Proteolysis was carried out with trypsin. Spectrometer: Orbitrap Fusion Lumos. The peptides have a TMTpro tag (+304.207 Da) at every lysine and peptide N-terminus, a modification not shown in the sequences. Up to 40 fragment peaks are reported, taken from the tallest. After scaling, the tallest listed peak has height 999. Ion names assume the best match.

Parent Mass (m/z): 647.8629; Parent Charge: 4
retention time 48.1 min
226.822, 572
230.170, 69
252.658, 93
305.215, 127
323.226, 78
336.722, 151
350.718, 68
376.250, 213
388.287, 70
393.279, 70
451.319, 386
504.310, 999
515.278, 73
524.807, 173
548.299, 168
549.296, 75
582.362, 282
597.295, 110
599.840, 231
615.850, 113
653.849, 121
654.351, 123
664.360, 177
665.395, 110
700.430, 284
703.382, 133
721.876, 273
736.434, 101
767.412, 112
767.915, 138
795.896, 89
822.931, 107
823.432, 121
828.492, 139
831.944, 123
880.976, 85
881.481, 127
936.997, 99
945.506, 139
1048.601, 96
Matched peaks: [(1048.601, "y6"), (524.807, "y6 2+"), (653.849, "y8 2+"), (703.382, "y9 2+"), (767.412, "y10 2+"), (880.976, "y12 2+"), (376.250, "b1"), (504.310, "b2"), (700.430, "b4"), (828.492, "b5"), (822.931, "y11-NH3 2+"), (305.215, "intact tag"), (654.351, "y8 2+ 13C"), (767.915, "y10 2+ 13C"), (823.432, "y11-NH3 2+ 13C"), (881.481, "y12 2+ 13C")]
Possible peptides:
1. AQPVQVQQVEEPKENTR (confidence 99%)
Molecular formula: C99[13C]14H188N28[15N]4O36; Matched intensity: 45%; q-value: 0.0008; Protein match: Outer membrane protein beta-barrel domain-containing protein (Bd1542, Q6MMT1); Observed mass: 2587.422 Da; Specificity: one end was not made by the enzyme; Order taken from the database: P3-V4, V6-Q7, P12-R17